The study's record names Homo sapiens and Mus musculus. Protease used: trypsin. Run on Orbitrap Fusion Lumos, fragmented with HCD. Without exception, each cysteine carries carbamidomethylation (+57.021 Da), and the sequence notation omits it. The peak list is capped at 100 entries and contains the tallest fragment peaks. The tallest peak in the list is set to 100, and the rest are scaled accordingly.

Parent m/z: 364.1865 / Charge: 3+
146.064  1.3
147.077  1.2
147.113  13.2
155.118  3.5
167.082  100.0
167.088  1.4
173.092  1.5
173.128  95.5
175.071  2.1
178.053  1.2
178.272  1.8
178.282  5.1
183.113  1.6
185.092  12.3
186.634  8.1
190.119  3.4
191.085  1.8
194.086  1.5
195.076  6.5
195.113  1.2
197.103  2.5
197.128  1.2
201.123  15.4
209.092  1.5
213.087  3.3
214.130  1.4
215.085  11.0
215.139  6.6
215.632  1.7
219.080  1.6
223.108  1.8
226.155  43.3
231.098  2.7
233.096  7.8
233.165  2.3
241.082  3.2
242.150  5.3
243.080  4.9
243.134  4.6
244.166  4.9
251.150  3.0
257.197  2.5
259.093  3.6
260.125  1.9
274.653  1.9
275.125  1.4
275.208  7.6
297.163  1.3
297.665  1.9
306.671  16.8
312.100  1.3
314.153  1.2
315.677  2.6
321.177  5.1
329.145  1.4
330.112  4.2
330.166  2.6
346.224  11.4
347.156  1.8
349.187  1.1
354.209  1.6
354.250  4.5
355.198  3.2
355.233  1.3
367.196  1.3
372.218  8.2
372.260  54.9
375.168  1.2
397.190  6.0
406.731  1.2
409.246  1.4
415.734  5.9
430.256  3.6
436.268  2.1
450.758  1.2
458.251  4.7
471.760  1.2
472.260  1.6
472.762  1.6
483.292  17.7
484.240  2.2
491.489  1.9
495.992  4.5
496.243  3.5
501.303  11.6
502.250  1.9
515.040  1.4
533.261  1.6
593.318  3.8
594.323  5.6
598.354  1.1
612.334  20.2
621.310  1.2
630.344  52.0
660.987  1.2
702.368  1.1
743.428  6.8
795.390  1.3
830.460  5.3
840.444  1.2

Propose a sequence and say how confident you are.
EMSLEEPKK - high

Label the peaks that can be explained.
mz,ion
147.113,y1
275.208,y2
372.260,y3
186.634,y3(2+)
501.303,y4
630.344,y5
315.677,y5(2+)
743.428,y6
372.218,y6(2+)
830.460,y7
415.734,y7(2+)
257.197,y2-H2O
354.250,y3-H2O
355.233,y3-NH3
483.292,y4-H2O
242.150,y4-H2O(2+)
612.334,y5-H2O
306.671,y5-H2O(2+)
406.731,y7-H2O(2+)
243.080,b2-H2O
330.112,b3-H2O
233.096,a2
330.166,SLE internal
355.198,EPK internal
484.240,EEPK internal

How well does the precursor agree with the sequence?
The calculated value is m/z 364.1865, and the resulting error is +0.1 ppm.

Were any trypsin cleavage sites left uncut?
missed=1; after K8.

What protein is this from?
Pre-mRNA-splicing factor SLU7 (SLU7, O95391, Homo sapiens), residues 19 to 27 (other genes whose proteins hold it: 1).